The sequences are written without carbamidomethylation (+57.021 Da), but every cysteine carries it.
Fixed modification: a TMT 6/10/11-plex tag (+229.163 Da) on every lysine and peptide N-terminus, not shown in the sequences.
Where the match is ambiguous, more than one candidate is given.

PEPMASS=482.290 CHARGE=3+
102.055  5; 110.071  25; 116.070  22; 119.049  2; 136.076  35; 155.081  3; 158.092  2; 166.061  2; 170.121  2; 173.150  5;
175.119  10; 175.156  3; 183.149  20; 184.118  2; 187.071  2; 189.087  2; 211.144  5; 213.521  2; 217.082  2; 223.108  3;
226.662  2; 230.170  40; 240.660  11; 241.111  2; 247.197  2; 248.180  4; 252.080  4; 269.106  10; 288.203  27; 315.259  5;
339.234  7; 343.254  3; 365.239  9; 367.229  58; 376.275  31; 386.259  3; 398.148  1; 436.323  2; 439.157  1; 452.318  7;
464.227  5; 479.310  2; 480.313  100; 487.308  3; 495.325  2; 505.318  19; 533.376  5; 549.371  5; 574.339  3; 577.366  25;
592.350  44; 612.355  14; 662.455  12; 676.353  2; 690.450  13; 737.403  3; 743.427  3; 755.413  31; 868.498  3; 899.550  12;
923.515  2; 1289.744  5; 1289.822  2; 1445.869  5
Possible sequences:
  HLPIYSEK: secure, 99%
PTMs: only the fixed ones | Molecular formula: C62[13C]8H111N13[15N]2O17 | Organism: Homo sapiens | Neutral mass: 1443.848 Da
Explained peaks:
E immonium 102.055
H immonium 110.071
Y immonium 136.076
LP-28 internal 183.149
b1^2 184.118
SE-28 internal 189.087
LP internal 211.144
SE internal 217.082
tag ion 230.170
b2^2 240.660
a1 339.234
b1 367.229
y1 376.275
a2 452.318
b2 480.313
y2-18 487.308
y2 505.318
a3 549.371
y3-18 574.339
b3 577.366
y3 592.350
a4 662.455
b4 690.450
y4-18 737.403
y4 755.413
y5 868.498

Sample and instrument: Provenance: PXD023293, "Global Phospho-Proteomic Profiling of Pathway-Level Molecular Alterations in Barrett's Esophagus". The sample is from Homo sapiens. Experimental condition: material: esophageal biopsy; multiplexed: Barrett's esophagus, paired adjacent normal and non-Barrett's control biopsies. The digest was prepared with trypsin. Acquisition instrument: Q Exactive HF-X. The peak lists were processed by MaxQuant, which moves fragments of known charge to their 1+ m/z.